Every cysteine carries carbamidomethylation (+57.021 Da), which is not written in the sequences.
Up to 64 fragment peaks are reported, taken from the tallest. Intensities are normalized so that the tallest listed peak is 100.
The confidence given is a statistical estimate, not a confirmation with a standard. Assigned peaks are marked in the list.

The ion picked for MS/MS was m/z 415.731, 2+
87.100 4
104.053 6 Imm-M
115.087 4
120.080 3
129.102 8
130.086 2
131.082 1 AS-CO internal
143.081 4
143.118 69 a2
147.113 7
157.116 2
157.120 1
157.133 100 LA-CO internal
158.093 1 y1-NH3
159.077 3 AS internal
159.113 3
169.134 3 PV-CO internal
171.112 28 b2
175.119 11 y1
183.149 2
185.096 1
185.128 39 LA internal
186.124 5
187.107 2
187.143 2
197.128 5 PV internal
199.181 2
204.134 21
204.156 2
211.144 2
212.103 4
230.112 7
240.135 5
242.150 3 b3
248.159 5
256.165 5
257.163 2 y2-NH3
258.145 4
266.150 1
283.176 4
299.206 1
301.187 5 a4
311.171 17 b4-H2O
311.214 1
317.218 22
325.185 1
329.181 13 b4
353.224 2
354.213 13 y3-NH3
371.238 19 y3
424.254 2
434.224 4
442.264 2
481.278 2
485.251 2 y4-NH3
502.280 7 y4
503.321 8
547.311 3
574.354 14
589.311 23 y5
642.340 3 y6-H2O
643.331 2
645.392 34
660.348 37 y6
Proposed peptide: GLASMPVR (high, 99%)
Formula: C35H63N11O10S
Share of listed intensity explained: 66%
Backbone bonds with an ion: 5 of 7
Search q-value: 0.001
Protein: Cystathionine beta-lyase, PLP-dependent (metC, Q1LNM9)
Protein positions: 257-264
Order not fixed by the main ion series: G1-L2, P6-V7

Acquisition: Taxonomy: Cupriavidus metallidurans CH34. Conditions of this sample: medium: Tris-buffered mineral salt medium with sodium gluconate. Proteins were proteolysed with trypsin. Spectra were acquired by HCD fragmentation; the instrument was Orbitrap Exploris 480.